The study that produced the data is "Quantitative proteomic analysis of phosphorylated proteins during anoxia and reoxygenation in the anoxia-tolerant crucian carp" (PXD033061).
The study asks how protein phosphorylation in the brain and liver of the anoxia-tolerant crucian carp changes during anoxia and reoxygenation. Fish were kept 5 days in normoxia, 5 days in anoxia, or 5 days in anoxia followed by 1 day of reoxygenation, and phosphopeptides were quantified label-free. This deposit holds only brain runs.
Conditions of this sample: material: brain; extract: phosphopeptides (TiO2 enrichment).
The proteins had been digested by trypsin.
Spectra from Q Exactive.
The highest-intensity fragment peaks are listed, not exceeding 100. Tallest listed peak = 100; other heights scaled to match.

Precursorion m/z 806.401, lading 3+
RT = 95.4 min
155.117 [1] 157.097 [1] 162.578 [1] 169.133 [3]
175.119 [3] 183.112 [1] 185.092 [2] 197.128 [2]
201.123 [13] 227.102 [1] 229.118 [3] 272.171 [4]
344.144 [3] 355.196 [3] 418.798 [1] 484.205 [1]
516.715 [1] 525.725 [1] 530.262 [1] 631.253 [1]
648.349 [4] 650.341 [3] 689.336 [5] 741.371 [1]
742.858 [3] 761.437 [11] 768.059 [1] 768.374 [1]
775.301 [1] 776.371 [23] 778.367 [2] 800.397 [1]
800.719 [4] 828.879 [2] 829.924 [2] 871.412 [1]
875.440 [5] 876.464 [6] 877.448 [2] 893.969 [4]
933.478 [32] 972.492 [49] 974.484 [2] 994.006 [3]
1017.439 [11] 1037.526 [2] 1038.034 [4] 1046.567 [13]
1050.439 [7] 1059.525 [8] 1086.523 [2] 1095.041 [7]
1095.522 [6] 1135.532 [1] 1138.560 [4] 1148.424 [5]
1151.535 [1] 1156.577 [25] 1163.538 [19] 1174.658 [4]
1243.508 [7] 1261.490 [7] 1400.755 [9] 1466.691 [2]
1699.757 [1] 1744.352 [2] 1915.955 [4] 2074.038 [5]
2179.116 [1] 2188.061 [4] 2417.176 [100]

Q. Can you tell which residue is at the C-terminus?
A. Arginine (R)

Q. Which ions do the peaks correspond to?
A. 175.119 [y1 +R], 648.349 [y5], 761.437 [y6 +I], 876.464 [y7 +D], 933.478 [y8 +G], 1046.567 [y9 +L], 1174.658 [y10 +K], 1400.755 [y12 +PE], 829.924 [y14++ +EE], 893.969 [y15++ +K], 1915.955 [y16 +E], 994.006 [y17++ +A], 2074.038 [y18 +S], 1037.526 [y18++], 1095.041 [y19++ +D], 768.059 [y20+++ +L], 229.118 [b2 +DL], 344.144 [b3 +D], 631.253 [b6 +SAE], 1017.439 [b9 +KEE], 742.858 [b13++], 828.879 [b15++ +GD], 1086.523 [y19-NH3++], 484.205 [b5-H2O], 1466.691 [b13-H2O], 201.123 [a2], 800.397 [prec-H2O+++], 800.719 [prec-NH3+++], 2417.176 [prec], 355.196 [internal PEK], 1038.034 [y18++ isotope]

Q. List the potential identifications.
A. {"DLDSAEKEEPEKLGDIC[Carbamidomethyl]ISLR": "99%"}